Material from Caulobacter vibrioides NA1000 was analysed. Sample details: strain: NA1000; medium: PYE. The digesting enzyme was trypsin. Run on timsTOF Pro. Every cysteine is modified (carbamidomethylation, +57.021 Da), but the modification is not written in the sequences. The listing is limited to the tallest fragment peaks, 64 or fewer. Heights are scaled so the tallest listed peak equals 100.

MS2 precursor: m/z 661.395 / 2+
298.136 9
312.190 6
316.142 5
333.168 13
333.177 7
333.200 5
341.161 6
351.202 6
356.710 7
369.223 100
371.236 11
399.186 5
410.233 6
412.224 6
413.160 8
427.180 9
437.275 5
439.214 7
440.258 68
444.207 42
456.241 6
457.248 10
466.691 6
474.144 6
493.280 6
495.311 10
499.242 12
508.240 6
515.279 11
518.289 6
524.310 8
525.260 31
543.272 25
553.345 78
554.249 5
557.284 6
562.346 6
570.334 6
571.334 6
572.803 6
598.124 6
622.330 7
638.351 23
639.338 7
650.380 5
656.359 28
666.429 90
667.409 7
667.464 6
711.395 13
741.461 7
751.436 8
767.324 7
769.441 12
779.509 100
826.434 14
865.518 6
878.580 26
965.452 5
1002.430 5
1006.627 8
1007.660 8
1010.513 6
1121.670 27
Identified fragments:
369.223 y3 +PPR
440.258 y4 +A
553.345 y5 +I
666.429 y6 +L
779.509 y7 +I
878.580 y8 +V
1006.627 y9 +Q
1121.670 y10 +D
444.207 b4
543.272 b5 +V
656.359 b6 +I
769.441 b7 +L
495.311 y9-NH3(2+)
298.136 b3-H2O
427.180 b4-NH3
525.260 b5-H2O
638.351 b6-H2O
639.338 b6-NH3
751.436 b7-H2O
515.279 a5
456.241 int. IDQV
Interpretation: SIDQVILIAPPR
Probability correct: 99%
Mods: none; Monoisotopic mass: 1320.7765 Da; Intensity explained: 70%; Source protein: Host cell attachment protein (CCNA_02604, A0A0H3CAZ2); Location: 81-92; Termini: one end was not made by the enzyme; Residues the ladder does not order: S1-I2, P10-R12